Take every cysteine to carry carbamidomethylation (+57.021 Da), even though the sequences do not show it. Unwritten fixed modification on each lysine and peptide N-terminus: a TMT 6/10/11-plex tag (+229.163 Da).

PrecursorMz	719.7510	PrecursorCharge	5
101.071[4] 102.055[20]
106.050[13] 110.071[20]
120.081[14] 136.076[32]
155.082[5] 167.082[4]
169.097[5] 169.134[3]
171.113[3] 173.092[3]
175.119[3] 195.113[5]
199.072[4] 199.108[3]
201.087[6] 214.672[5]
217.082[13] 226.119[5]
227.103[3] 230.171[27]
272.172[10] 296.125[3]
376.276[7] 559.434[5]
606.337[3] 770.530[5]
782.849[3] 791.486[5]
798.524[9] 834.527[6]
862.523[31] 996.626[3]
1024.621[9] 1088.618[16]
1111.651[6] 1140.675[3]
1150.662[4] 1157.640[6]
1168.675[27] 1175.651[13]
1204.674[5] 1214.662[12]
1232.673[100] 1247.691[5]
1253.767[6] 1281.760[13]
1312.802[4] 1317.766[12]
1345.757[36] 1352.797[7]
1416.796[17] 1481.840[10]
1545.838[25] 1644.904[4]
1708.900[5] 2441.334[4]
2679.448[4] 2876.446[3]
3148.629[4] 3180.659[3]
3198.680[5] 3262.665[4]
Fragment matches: y(1) = 106.05 | b(3) = 791.49 | b(4) = 862.52 | b(6) = 1088.62 | b(7) = 1175.65 | b(8) = 1232.67 | b(9) = 1345.76 | b(10) = 1416.80 | b(11) = 1545.84 | b(12) = 1708.90 | b(16) = 2441.33 | b(18) = 2679.45 | y(2)-18 = 217.08 | b(4)-64 = 798.52 | b(6)-64 = 1024.62 | b(7)-64 = 1111.65 | b(7)-18 = 1157.64 | b(8)-64 = 1168.68 | b(8)-18 = 1214.66 | b(9)-64 = 1281.76 | b(10)-64 = 1352.80 | b(11)-64 = 1481.84 | b(12)-64 = 1644.90 | b(23)-98 = 3148.63 | b(24)-98 = 3262.67 | a(1) = 559.43 | a(4) = 834.53 | a(8) = 1204.67 | a(9) = 1317.77 | AP internal = 169.10 | GL internal = 171.11 | AE-28 internal = 173.09 | PE-28 internal = 199.11 | AE internal = 201.09 | GAP internal = 226.12 | PE internal = 227.10 | imm(E) = 102.06 | imm(H) = 110.07 | imm(F) = 120.08 | imm(Y) = 136.08 | intact tag = 230.17
Best candidate: KM[Oxidation]GAPESGLAEYLFDKHTLGDS[Phospho]DNES (confidence 0.70); or KM[Oxidation]GAPESGLAEYLFDKHTLGDSDNES[Phospho] (confidence 0.20); or KM[Oxidation]GAPESGLAEYLFDKHT[Phospho]LGDSDNES (confidence 0.10)
These differ only in where the modification sits.
Source protein: Ferritin heavy chain (FTH1, P02794) | Species: Homo sapiens | Observed mass: 3593.719 Da

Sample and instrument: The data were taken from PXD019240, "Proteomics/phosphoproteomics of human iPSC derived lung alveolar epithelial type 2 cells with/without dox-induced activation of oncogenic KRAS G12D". Sample species: Homo sapiens. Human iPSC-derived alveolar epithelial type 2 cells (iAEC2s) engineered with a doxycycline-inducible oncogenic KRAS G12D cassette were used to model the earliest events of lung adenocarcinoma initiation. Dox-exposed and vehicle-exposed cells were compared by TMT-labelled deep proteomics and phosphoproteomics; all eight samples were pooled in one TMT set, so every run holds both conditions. Peptides were generated by digestion with trypsin. Tandem mass spectra were obtained on Q Exactive HF-X. These are deconvoluted peaks, so an ion of higher charge, the precursor included, can appear at its 1+ m/z.